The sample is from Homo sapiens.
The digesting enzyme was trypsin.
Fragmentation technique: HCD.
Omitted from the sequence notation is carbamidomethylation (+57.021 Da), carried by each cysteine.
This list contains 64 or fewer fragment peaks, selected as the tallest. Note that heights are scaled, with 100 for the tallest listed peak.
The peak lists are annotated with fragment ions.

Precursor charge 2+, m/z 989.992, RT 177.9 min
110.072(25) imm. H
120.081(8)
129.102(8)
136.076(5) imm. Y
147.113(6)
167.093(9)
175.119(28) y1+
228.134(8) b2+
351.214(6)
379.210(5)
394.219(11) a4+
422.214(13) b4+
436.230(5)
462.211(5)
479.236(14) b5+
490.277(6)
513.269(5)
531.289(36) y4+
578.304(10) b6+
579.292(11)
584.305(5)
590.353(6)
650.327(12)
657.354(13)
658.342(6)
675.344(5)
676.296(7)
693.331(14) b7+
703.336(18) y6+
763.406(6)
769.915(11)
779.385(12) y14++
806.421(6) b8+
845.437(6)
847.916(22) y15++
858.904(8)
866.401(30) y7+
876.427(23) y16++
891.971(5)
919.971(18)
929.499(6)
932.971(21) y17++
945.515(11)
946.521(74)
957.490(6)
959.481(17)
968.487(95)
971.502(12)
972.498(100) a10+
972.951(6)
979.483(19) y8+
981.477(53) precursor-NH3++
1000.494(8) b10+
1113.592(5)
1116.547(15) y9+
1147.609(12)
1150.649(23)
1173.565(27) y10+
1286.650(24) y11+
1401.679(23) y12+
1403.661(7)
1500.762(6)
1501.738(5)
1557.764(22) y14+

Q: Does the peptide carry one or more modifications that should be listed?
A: Modified: yes (carbamylation on the N-terminus).

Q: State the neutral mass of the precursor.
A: That works out to 1977.969 Da: (m/z − 1.00728) × 2.

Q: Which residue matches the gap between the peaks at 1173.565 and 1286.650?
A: The gap amounts to 113.085; the matching residue is leucine or isoleucine (L/I) at residue mass 113.084.

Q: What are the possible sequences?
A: [+43.0058]-ALGHGVDLGHIYGDNLER, probability 99%